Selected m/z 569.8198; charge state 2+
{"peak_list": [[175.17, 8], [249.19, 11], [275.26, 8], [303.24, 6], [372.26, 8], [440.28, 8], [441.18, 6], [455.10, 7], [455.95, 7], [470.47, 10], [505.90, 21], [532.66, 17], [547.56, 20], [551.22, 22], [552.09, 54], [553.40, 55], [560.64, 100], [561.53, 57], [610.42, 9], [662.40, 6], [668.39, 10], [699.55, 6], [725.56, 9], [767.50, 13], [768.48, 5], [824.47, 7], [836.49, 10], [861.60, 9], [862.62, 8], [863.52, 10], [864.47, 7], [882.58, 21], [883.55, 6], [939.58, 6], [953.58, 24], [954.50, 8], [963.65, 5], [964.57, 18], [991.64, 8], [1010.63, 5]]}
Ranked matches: no confident match
Neutral mass: 1137.625 Da

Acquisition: The specimen is from Saccharomyces cerevisiae. Enzymatic digestion was performed using trypsin. MS instrument: Orbitrap Fusion. MS2 resolution: low (0.5 m/z tolerance).